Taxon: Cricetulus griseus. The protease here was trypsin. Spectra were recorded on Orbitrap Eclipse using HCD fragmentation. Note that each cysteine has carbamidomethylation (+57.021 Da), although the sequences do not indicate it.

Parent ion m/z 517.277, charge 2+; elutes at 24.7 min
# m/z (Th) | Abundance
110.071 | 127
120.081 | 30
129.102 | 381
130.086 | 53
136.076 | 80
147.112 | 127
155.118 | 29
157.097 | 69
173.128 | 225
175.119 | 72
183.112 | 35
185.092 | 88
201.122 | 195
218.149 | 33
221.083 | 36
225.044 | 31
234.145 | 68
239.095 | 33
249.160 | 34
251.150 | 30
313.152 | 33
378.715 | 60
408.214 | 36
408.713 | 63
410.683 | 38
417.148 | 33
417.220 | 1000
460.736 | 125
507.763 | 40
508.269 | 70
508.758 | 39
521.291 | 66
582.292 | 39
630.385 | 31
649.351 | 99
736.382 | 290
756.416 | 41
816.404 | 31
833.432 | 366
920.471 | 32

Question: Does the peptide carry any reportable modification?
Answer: No.

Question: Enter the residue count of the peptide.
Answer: Residue count: 10.

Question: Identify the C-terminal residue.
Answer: Lysine, K.

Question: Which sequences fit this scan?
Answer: LSPSQSTVSK (99%)

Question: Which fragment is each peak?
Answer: 129.102 y1-H2O, 130.086 y1-NH3, 147.112 y1, 157.097 int SP-CO, 173.128 a2, 183.112 b2-H2O, 185.092 int SP, 201.122 b2, 234.145 y2, 313.152 int PSQ, 408.214 y8-H2O++, 417.220 y8++, 460.736 y9++, 508.269 prec-H2O++, 521.291 y5, 582.292 b6-H2O, 649.351 y6, 736.382 y7, 816.404 y8-NH3, 833.432 y8, 920.471 y9

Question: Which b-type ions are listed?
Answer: b2.